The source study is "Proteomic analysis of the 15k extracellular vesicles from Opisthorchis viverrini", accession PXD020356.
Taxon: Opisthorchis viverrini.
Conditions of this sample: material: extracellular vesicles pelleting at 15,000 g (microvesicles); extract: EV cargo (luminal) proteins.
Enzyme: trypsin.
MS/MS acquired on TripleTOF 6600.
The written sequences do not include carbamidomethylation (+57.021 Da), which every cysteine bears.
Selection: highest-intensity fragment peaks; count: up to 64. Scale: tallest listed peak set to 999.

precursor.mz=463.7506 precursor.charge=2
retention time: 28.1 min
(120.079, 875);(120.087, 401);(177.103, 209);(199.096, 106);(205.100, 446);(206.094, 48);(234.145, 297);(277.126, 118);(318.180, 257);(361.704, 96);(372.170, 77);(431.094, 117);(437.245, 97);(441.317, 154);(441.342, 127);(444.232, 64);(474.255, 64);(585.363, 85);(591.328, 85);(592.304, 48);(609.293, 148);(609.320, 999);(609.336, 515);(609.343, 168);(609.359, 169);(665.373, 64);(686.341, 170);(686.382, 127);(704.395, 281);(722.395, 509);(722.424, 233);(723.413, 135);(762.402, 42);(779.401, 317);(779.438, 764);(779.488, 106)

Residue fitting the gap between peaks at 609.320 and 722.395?
The residue mass of leucine or isoleucine (L/I) is 113.084, which matches the gap of 113.075.

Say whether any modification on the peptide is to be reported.
None to report.

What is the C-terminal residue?
Lysine, i.e. K.

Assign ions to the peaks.
234.145 (y(2) +SK), 609.320 (y(5) +FEV), 722.395 (y(6) +I), 361.704 (y(6)^2), 779.438 (y(7) +G), 205.100 (b(2) +FG), 318.180 (b(3) +I), 592.304 (y(5)-17), 704.395 (y(6)-18), 762.402 (y(7)-17), 177.103 (a(2)), 120.079 (imm. F)

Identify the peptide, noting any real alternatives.
FGIFEVSK
How sure: 0.90
Competing matches: none